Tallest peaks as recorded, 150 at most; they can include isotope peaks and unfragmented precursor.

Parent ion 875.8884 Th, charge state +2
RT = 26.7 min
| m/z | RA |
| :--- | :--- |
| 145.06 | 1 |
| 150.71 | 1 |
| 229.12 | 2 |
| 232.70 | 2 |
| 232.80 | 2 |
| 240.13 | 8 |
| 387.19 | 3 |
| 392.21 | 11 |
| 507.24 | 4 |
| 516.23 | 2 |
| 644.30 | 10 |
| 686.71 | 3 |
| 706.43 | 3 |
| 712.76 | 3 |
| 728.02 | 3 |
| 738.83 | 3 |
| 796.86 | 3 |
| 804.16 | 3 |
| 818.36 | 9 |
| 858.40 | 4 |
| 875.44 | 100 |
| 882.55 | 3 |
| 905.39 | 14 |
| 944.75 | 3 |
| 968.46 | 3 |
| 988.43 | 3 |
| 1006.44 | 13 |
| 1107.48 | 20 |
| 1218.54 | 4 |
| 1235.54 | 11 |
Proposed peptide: GTVEEQTTSSSHDTGSK (99%)
Chemical formula: C68H111N21O33; Calculated mass: 1749.7653 Da; Mass error: -1.8 ppm; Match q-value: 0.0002; Order not fixed by the main ion series: G1-T2, V3-E4, Q6-T7, T14-K17
Annotated peaks: 1107.48 [b11+] | 905.39 [y9+] | 1006.44 [y10+] | 392.21 [y4+] | 1235.54 [y12+] | 818.36 [y8+] | 240.13 [b3-H2O+] | 507.24 [y5+] | 796.86 [y15++] | 988.43 [y10-H2O+] | 387.19 [b4+] | 516.23 [b5+] | 229.12 [internal VE] | 145.06 [internal GS]

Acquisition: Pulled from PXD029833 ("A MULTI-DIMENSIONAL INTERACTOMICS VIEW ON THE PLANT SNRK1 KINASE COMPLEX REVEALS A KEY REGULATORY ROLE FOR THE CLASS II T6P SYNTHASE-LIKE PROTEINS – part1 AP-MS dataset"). Sample origin: Arabidopsis thaliana. Proteolytic enzyme: trypsin.